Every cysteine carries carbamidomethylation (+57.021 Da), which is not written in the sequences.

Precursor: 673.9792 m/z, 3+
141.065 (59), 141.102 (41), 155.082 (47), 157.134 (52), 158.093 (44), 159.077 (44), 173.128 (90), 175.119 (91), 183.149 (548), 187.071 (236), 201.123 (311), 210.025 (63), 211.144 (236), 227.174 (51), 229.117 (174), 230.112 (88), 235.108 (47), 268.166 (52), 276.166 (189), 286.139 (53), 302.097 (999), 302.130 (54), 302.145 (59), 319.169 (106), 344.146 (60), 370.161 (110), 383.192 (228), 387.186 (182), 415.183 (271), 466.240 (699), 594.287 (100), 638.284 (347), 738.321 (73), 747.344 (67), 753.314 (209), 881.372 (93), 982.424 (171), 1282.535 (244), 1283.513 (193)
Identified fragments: y1-17 = 158.093, a2 = 159.077, y1 = 175.119, internal LP-28 = 183.149, b2 = 187.071, internal DL-28 = 201.123, internal LP = 211.144, internal LL = 227.174, internal DL = 229.117, internal QT = 230.112, internal PLG = 268.166, internal LGD = 286.139, b3 = 302.097, y3-17 = 302.145, y3 = 319.169, internal DDL = 344.146, internal PLGD = 383.192, a4 = 387.186, b4 = 415.183, y4 = 466.240, y6 = 638.284, y14-17^2 = 738.321, y7 = 753.314, y8 = 881.372, y9 = 982.424, y12 = 1282.535
Candidate: ADDLLPLGDQTQDGDFGSR (confident, 99%)
PTMs: none; Formula: C84H130N24O34; Calculated mass: 2018.9181 Da; Precursor error: -1.2 ppm; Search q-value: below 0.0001; Protein: U4/U6.U5 tri-snRNP-associated protein 1 (SART1, O43290); Location: 420-438; Protein's organism: Homo sapiens; Order taken from the database: A1-D2, L5-L7, G8-Q10, G14-D15, G17-S18

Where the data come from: The sample was prepared from Homo sapiens. Sample details: strain: Flp-In T-REx HEK293; material: cell lysate; genotype: stable expression of EGFP-CALCOCO1; treatment: bait: EGFP-CALCOCO1; extract: GFP immunoprecipitate. Proteins were subjected to digestion with trypsin. Data were collected with HCD fragmentation on Q Exactive.